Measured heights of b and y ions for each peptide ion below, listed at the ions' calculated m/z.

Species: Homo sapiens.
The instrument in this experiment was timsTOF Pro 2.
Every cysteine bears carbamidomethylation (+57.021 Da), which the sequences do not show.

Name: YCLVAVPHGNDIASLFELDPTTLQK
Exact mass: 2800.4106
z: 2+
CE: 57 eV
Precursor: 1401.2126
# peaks
{687.404, 100%} (y6)
{489.303, 86%} (y4)
{536.254, 84%} (b4)
{802.430, 82%} (y7)
{607.291, 65%} (b5)
//

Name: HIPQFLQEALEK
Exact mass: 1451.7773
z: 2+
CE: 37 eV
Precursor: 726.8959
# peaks
{589.319, 100%} (y5)
{1202.642, 85%} (y10)
{389.239, 81%} (y3)
{736.414, 79%} (b6)
{717.378, 63%} (y6)
{251.150, 61%} (b2)
{977.530, 57%} (y8)
{830.462, 20%} (y7)
//

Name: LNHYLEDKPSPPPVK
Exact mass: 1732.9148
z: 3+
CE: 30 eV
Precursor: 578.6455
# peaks
{537.340, 100%} (y5)
{365.193, 67%} (b3)
{361.216, 52%} (y7++)
{744.878, 50%} (b13++)
{810.923, 49%} (y14++)
{555.783, 49%} (b9++)
{343.234, 47%} (y3)
{599.299, 44%} (b10++)
{721.424, 43%} (y7)
{696.351, 41%} (b12++)
{507.256, 37%} (b8++)
{321.174, 36%} (b5++)
{647.825, 35%} (b11++)
{685.372, 32%} (y12++)
{528.257, 30%} (b4)
{641.341, 30%} (b5)
{753.901, 27%} (y13++)
{603.840, 26%} (y11++)
{770.383, 24%} (b6)
{624.372, 21%} (y6)
{794.412, 20%} (b14++)
{1013.505, 19%} (b8)
{440.287, 17%} (y4)
{1093.589, 17%} (y10)
{885.410, 15%} (b7)
//

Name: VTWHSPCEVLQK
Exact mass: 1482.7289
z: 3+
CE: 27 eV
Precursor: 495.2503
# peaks
{692.838, 100%} (y11++)
{388.255, 94%} (y3)
{549.274, 91%} (y9++)
{487.324, 69%} (y4)
{1097.541, 67%} (y9)
{873.450, 56%} (y7)
{997.420, 45%} (b8)
{611.294, 33%} (b5)
//

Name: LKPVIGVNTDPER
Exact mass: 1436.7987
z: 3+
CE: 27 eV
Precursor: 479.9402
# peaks
{401.214, 100%} (y3)
{608.413, 38%} (b6)
{731.332, 37%} (y6)
{887.422, 37%} (y8)
{617.289, 36%} (y5)
{444.215, 29%} (y8++)
{830.400, 24%} (y7)
{516.241, 18%} (y4)
{438.307, 16%} (b4)
{551.392, 16%} (b5)
{304.162, 15%} (y2)
{1099.574, 14%} (y10)
{821.524, 13%} (b8)
{1000.506, 12%} (y9)
{707.481, 9%} (b7)
//

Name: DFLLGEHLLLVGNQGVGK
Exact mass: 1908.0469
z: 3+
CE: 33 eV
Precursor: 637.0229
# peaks
{711.393, 100%} (b13++)
{659.347, 99%} (y7)
{489.271, 95%} (b4)
{617.867, 93%} (y12++)
{263.103, 87%} (b2)
{1038.562, 75%} (b9)
{710.899, 69%} (y14++)
{984.584, 65%} (y10)
{758.416, 59%} (y8)
{360.224, 59%} (y4)
{871.500, 53%} (y9)
{812.394, 44%} (b7)
{1234.727, 44%} (y12)
{1151.646, 43%} (b10)
{925.478, 39%} (b8)
{1097.668, 35%} (y11)
{767.441, 34%} (y15++)
{376.187, 33%} (b3)
{602.326, 23%} (y6)
{823.983, 17%} (y16++)
//

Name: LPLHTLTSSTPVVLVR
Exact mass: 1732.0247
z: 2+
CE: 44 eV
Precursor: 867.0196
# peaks
{870.541, 100%} (y8)
{682.461, 70%} (y6)
{1459.852, 64%} (b14)
{863.499, 53%} (b8)
{1171.704, 50%} (y11)
{783.509, 49%} (y7)
{950.531, 46%} (b9)
{675.419, 45%} (b6)
{957.573, 45%} (y9)
{1272.752, 44%} (y12)
{486.340, 43%} (y4)
{1058.620, 38%} (y10)
{1409.811, 32%} (y13)
{562.335, 30%} (b5)
{387.271, 28%} (y3)
{461.287, 23%} (b4)
//

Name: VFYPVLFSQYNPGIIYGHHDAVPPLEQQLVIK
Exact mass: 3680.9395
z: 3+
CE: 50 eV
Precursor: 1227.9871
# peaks
{410.207, 100%} (b3)
{582.853, 89%} (y10++)
{1482.274, 89%} (y26++)
{507.260, 80%} (b4)
{1538.816, 75%} (y27++)
{1081.572, 70%} (b9)
{1164.699, 69%} (y10)
//

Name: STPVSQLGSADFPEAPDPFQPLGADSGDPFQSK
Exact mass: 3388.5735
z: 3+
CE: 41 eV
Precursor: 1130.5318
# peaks
{659.817, 100%} (y13++)
{723.847, 95%} (y14++)
{606.325, 76%} (y5)
{362.203, 68%} (y3)
{713.383, 68%} (b7)
{928.473, 67%} (b10)
{845.907, 65%} (y16++)
{1174.047, 61%} (y22++)
{1190.569, 52%} (b12)
{1318.627, 48%} (y13)
{286.140, 46%} (b3)
{770.404, 45%} (b8)
{865.405, 44%} (y8)
{951.947, 44%} (y18++)
{778.373, 43%} (y7)
{1310.596, 38%} (y25++)
{1051.469, 32%} (y10)
{385.208, 31%} (b4)
{1221.575, 30%} (y12)
{1459.678, 27%} (y28++)
{857.436, 26%} (b9)
{980.432, 25%} (y9)
{987.466, 25%} (y19++)
{1100.513, 25%} (y21++)
{1108.491, 24%} (y11)
{600.299, 23%} (b6)
{1339.106, 22%} (y26++)
{1690.807, 19%} (y16)
{721.352, 17%} (y6)
{1043.500, 15%} (b11)
{1487.701, 4%} (b15)
//

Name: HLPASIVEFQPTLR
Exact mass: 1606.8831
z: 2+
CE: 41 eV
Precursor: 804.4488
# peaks
{989.541, 100%} (y8)
{251.150, 82%} (b2)
{1357.747, 78%} (y12)
{1102.625, 55%} (y9)
{761.430, 54%} (y6)
{1260.695, 43%} (y11)
{890.473, 42%} (y7)
{1189.658, 23%} (y10)
{619.356, 13%} (b6)
//

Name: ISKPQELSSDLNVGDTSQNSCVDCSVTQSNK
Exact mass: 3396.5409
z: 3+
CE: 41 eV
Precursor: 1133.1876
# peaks
{993.910, 100%} (y18++)
{656.841, 91%} (b12++)
{842.923, 85%} (b16++)
{792.399, 64%} (b15++)
{857.362, 60%} (y15++)
{1198.631, 57%} (b11)
{577.294, 54%} (y5)
{599.819, 49%} (b11++)
{923.425, 49%} (y8)
{683.372, 47%} (b6)
{1384.583, 46%} (y12)
{950.468, 43%} (b18++)
{348.188, 42%} (y3)
{886.439, 42%} (b17++)
{970.520, 37%} (b9)
{1038.452, 37%} (y9)
{476.246, 36%} (y4)
{1085.547, 36%} (b10)
{749.817, 32%} (y13++)
{883.488, 32%} (b8)
{796.456, 30%} (b7)
{813.846, 18%} (y14++)
{1297.551, 9%} (y11)
{1137.521, 8%} (y10)
{763.394, 5%} (y7)
//

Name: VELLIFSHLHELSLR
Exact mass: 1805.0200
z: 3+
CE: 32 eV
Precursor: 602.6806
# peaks
{1238.664, 100%} (y10)
{434.256, 98%} (y7++)
{619.836, 96%} (y10++)
{853.983, 90%} (y14++)
{754.421, 85%} (y6)
{502.785, 77%} (y8++)
{1004.564, 71%} (y8)
{617.362, 69%} (y5)
{732.920, 68%} (y12++)
{789.462, 62%} (y13++)
{342.202, 59%} (b3)
{676.378, 52%} (y11++)
{867.505, 46%} (y7)
{1091.596, 24%} (y9)
//

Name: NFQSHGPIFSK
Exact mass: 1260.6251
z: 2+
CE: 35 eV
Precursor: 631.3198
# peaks
{262.119, 100%} (b2)
{381.213, 82%} (y3)
{1028.495, 59%} (b9)
{785.430, 53%} (y7)
{1000.521, 43%} (y9)
{648.372, 41%} (y6)
{1115.527, 23%} (b10)
{872.462, 4%} (y8)
//

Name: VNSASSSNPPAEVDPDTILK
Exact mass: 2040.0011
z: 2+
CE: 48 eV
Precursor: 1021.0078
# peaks
{801.435, 100%} (y7)
{686.408, 93%} (y6)
{1012.469, 86%} (b11)
{1669.828, 82%} (y16)
{900.504, 78%} (y8)
{474.329, 76%} (y4)
{747.327, 69%} (b8)
{1294.689, 63%} (y12)
{1197.636, 57%} (y11)
{1029.546, 27%} (y9)
//